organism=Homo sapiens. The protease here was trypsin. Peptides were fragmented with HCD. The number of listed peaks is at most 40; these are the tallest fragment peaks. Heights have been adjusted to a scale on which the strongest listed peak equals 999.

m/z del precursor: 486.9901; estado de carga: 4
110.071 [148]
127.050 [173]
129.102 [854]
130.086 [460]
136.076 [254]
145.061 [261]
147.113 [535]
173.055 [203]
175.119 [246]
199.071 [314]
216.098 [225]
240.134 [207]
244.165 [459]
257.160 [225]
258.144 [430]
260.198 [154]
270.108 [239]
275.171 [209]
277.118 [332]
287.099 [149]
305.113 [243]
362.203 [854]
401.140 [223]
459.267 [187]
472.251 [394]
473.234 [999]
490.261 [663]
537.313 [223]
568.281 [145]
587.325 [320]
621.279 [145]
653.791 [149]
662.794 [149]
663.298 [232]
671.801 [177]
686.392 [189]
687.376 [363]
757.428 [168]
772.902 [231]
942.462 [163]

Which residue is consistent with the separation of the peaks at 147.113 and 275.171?
It works out to 128.058, which fits glutamine (Q) (residue mass 128.059).

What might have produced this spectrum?
* DGNNPAKN[Deamidated]RDASTLQSQK 0.98

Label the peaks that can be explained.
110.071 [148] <?>
127.050 [173] <?>
129.102 [854] <y1-H2O>
130.086 [460] <y1-NH3>
136.076 [254] <?>
145.061 [261] <a2>
147.113 [535] <y1>
173.055 [203] <b2>
175.119 [246] <?>
199.071 [314] <?>
216.098 [225] <internal QS>
240.134 [207] <?>
244.165 [459] <?>
257.160 [225] <y2-H2O>
258.144 [430] <y2-NH3>
260.198 [154] <?>
270.108 [239] <?>
275.171 [209] <y2>
277.118 [332] <?>
287.099 [149] <b3>
305.113 [243] <?>
362.203 [854] <y3>
401.140 [223] <b4>
459.267 [187] <?>
472.251 [394] <y4-H2O>
473.234 [999] <y4-NH3>
490.261 [663] <y4>
537.313 [223] <?>
568.281 [145] <?>
587.325 [320] <?>
621.279 [145] <b12++>
653.791 [149] <?>
662.794 [149] <b13-H2O++>
663.298 [232] <b13-H2O++ isotope>
671.801 [177] <b13++>
686.392 [189] <?>
687.376 [363] <?>
757.428 [168] <?>
772.902 [231] <y14++>
942.462 [163] <?>

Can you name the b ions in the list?
b2, b3, b4, b12 and b13.

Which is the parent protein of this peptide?
High mobility group nucleosome-binding domain-containing protein 4 (HMGN4, O00479), residues 65 to 82.

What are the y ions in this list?
y1, y2, y3, y4 and y14.